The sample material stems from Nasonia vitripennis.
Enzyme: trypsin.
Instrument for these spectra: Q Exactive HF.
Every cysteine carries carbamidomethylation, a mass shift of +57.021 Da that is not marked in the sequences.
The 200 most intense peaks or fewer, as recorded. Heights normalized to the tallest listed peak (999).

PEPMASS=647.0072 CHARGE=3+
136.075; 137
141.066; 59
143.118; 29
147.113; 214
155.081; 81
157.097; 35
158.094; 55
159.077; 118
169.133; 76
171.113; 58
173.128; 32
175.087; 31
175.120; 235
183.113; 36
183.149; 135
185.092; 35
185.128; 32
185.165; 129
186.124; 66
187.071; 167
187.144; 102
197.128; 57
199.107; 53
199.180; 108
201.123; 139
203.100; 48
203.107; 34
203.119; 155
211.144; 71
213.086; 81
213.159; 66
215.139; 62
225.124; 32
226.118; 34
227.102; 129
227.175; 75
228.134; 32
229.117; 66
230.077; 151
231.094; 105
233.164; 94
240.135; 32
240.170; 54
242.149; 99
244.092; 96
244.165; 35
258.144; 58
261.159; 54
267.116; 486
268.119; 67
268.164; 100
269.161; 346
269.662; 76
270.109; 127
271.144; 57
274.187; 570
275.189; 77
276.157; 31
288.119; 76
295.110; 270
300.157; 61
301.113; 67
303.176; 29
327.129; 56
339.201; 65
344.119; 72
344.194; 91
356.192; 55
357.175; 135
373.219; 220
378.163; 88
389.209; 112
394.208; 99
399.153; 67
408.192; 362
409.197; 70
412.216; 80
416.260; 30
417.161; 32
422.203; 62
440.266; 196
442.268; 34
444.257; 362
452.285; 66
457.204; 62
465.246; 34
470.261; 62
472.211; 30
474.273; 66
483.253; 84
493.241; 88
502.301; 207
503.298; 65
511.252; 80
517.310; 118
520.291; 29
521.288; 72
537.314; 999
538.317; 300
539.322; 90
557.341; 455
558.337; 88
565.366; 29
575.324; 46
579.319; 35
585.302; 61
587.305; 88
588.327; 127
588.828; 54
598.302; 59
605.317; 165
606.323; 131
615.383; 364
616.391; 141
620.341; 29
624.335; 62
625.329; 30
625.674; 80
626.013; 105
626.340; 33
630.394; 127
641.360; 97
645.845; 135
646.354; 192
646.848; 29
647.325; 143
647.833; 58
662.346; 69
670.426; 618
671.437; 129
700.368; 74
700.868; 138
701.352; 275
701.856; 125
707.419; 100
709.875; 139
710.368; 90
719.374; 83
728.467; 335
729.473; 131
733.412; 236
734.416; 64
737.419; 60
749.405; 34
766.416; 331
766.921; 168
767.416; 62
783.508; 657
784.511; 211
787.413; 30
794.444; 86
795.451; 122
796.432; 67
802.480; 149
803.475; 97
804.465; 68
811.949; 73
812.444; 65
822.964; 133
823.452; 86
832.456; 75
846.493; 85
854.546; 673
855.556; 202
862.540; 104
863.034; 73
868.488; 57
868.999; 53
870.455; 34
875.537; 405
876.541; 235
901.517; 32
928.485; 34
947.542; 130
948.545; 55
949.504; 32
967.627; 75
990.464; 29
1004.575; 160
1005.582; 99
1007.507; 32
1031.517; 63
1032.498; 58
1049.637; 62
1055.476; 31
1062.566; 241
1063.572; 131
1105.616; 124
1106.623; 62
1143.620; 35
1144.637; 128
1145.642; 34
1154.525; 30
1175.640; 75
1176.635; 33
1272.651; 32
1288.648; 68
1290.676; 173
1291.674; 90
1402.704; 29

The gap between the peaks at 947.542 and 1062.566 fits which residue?
The separation is 115.024, consistent with aspartate (D) at residue mass 115.027.

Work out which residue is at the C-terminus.
That is lysine (K).

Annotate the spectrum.
147.11 y1 +K | 276.16 y2 +E | 605.32 y5 +TDL | 733.41 y6 +K | 846.49 y7 +I | 947.54 y8 +T | 474.27 y8(2+) | 1062.57 y9 +D | 1175.64 y10 +I | 588.33 y10(2+) | 1290.68 y11 +D | 709.88 y12(2+) +Q | 766.42 y13(2+) +L | 822.96 y14(2+) +L | 295.11 b2 +M(ox)F | 408.19 b3 +L | 521.29 b4 +L | 258.14 y2-H2O | 587.31 y5-H2O | 579.32 y10-H2O(2+) | 1272.65 y11-H2O | 700.87 y12-H2O(2+) | 701.35 y12-NH3(2+) | 344.19 b3-CH4SO | 700.37 b6-CH4SO | 267.12 a2 | 625.67 p-CH4SO(3+) | 357.18 int(LQD) | 470.26 int(LLQD) | 502.30 int(FLLQ) | 268.12 a2 13C | 409.20 b3 13C | 588.83 y10(2+) 13C | 606.32 y5 13C | 626.01 p-CH4SO(3+) 13C | 701.86 y12-NH3(2+) 13C | 734.42 y6 13C | 766.92 y13(2+) 13C | 767.42 y13(2+) 13C2 | 948.55 y8 13C | 1063.57 y9 13C | 1176.64 y10 13C | 1291.67 y11 13C

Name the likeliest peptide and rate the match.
{"M(ox)FLLQDIDTIKTDLEK": "99%"}
Probably co-isolated: GDGPIALILAPTR (2+), giving 175.12 y1 | 230.08 b3 | 327.13 b4 | 373.22 y3 | 444.26 y4 | 511.25 b6 | 557.34 y5 | 624.34 b7 | 670.43 y6 | 737.42 b8 | 783.51 y7 | 854.55 y8 | 967.63 y9